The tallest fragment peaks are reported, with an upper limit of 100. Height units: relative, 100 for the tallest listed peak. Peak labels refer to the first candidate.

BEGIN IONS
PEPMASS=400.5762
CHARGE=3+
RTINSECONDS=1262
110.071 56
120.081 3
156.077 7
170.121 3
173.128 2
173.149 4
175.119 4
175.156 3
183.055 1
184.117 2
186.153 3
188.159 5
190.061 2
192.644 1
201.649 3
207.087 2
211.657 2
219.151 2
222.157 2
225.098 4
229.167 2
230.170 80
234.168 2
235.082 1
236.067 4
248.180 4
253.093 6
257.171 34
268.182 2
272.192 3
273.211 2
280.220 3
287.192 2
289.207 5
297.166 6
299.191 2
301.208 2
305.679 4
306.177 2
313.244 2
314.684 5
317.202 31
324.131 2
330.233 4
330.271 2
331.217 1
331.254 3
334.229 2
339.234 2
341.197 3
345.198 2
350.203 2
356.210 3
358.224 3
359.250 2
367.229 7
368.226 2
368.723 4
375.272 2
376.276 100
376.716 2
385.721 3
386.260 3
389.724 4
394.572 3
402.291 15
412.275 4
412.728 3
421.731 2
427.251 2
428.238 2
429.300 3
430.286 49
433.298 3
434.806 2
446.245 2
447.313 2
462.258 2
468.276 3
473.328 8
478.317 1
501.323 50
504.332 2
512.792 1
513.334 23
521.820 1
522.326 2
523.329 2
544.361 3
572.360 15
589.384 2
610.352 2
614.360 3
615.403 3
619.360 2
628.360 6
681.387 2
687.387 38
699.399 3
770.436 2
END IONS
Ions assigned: 376.276 y1 +K(tmt); 513.334 y2 +H; 257.171 y2 2+; 628.360 y3 +D; 314.684 y3 2+; 699.399 y4 +A; 350.203 y4 2+; 770.436 y5 +A; 385.721 y5 2+; 317.202 b1 +(tmt)-S; 430.286 b2 +I; 501.323 b3 +A; 572.360 b4 +A; 687.387 b5 +D; 412.728 b6 2+ +H; 359.250 y1-NH3; 610.352 y3-H2O; 305.679 y3-H2O 2+; 681.387 y4-H2O; 341.197 y4-H2O 2+; 376.716 y5-H2O 2+; 412.275 b2-H2O; 289.207 a1; 402.291 a2; 473.328 a3; 394.572 precursor-H2O 3+; 225.098 internal DH-CO; 253.093 internal DH; 324.131 internal ADH; 110.071 Imm-H; 230.170 cleaved tag
Leading candidate: (tmt)-SIAADHK(tmt)
Probability correct: 0.99
Could also be: none close
PTMs: a TMT 6/10/11-plex tag on the N-terminus and a TMT 6/10/11-plex tag on K7; Elemental formula: C47[13C]8H92N12[15N]2O15; Mass error: -0.7 ppm; Matched intensity: 76%; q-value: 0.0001

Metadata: Organisms in this study: Homo sapiens and Mus musculus. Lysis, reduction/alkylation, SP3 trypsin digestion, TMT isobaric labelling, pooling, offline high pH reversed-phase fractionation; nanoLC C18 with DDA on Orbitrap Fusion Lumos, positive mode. Recorded for this sample: method: TMT isobaric labelling, high pH reversed-phase fractionation, nanoLC-MS/MS DDA; fraction: fraction 11. Proteins were proteolysed with trypsin. Fragmentation = HCD.